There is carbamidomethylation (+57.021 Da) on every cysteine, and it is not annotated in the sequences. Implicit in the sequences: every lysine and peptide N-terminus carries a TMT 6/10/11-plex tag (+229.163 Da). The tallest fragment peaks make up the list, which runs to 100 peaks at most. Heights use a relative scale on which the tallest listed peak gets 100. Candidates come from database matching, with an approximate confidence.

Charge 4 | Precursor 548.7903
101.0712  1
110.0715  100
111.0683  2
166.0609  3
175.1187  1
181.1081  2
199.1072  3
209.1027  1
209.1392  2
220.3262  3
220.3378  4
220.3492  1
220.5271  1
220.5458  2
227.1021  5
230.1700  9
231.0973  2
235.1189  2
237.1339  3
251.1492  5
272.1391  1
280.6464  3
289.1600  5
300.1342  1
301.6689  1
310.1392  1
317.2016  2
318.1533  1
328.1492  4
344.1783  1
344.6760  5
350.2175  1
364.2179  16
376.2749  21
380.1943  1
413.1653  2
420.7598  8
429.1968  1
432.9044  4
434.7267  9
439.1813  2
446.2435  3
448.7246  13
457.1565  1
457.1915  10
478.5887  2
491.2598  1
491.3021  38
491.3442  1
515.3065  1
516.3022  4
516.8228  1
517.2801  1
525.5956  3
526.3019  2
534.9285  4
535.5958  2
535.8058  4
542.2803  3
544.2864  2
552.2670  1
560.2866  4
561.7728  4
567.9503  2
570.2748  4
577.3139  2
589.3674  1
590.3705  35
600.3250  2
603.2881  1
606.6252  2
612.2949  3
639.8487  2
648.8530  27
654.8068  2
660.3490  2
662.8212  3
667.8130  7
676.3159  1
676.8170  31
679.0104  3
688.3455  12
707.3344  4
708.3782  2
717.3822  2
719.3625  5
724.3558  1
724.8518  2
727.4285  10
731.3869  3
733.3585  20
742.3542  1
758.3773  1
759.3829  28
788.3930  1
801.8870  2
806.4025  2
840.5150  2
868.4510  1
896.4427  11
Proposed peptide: SENQAHPETEIHVDK - 0.99
PTMs: only the fixed ones
Formula: C88[13C]8H152N24[15N]2O32
Precursor mass error: +2.1 ppm
Bonds covered: 14 of 14
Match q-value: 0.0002
Taxon: Oceanidesulfovibrio marinus
Stretches of unproven order: none
Interpreted peaks: 101.0712 is imm(Q), 110.0715 is imm(H), 181.1081 is AH-28 internal, 199.1072 is PE-28 internal, 209.1027 is AH internal, 209.1392 is HV-28 internal, 227.1021 is PE internal, 230.1700 is whole tag, 231.0973 is ET internal, 235.1189 is HP internal, 237.1339 is HV internal, 251.1492 is IH internal, 310.1392 is PET-18 internal, 317.2016 is b1, 328.1492 is PET internal, 344.1783 is TEI internal, 350.2175 is IHV internal, 364.2179 is y4^2, 376.2749 is y1, 380.1943 is EIH internal, 420.7598 is y5^2, 432.9044 is y9^3, 446.2435 is b2, 448.7246 is b6^2, 457.1915 is PETE internal, 478.5887 is y10^3, 491.3021 is y2, 534.9285 is b12^3, 535.8058 is y7^2, 542.2803 is b3-18, 544.2864 is precursor-18^4, 560.2866 is b3, 561.7728 is b8^2, 567.9503 is b13^3, 570.2748 is PETEI internal, 590.3705 is y3, 600.3250 is y8^2, 603.2881 is b9-18^2, 612.2949 is b9^2, 639.8487 is y9-18^2, 648.8530 is y9^2, 660.3490 is a4, 667.8130 is b10-18^2, 676.8170 is b10^2, 688.3455 is b4, 707.3344 is PETEIH internal, 708.3782 is y10-18^2, 717.3822 is y10^2, 724.3558 is b11-18^2, 724.8518 is b11-17^2, 727.4285 is y4, 731.3869 is precursor^3, 733.3585 is b11^2, 742.3542 is b5-17, 759.3829 is b5, 801.8870 is b12^2, 840.5150 is y5, 868.4510 is a6, 896.4427 is b6

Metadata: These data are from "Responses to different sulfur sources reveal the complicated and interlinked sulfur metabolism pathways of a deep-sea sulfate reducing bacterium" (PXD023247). Sample organism: Oceanidesulfovibrio marinus. Recorded for this sample: run type: fraction series; strain: CS1; material: cells. Cleaved with trypsin. Fragmentation by HCD; spectra measured on Q Exactive Plus.